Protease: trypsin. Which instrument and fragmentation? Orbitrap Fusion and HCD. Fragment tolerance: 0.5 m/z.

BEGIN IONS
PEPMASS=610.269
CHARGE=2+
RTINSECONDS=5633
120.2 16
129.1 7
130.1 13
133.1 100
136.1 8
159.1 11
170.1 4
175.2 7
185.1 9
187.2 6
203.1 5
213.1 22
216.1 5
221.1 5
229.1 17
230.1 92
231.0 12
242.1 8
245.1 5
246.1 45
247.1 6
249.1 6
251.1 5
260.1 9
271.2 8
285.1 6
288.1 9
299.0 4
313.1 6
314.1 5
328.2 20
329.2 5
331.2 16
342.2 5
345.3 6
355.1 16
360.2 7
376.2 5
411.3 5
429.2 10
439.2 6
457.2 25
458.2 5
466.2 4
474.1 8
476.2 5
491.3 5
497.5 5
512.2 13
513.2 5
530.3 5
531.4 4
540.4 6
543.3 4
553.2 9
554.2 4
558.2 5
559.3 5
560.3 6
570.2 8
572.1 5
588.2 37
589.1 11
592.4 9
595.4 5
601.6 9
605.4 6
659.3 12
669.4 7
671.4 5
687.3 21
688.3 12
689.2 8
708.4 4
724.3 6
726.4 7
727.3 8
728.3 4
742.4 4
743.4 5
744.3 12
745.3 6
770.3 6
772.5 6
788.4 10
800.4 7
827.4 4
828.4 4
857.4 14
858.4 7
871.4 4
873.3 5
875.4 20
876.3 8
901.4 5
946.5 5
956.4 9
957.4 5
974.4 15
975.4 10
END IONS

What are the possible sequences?
WTPDDEMVLN - 0.99

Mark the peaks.
133.1 → y1
229.1 → y2-NH3
246.1 → y2
288.1 → b2
328.2 → y3-NH3
345.3 → y3
476.2 → y4
601.6 → p-H2O(2+)
605.4 → y5
726.4 → b6-H2O
744.3 → b6
745.3 → b6 isotope
857.4 → b7-H2O
858.4 → b7-H2O isotope
875.4 → b7
876.3 → b7 isotope
946.5 → a8
956.4 → b8-H2O
957.4 → b8-H2O isotope
974.4 → b8
975.4 → b8 isotope

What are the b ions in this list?
b2, b6, b7 and b8.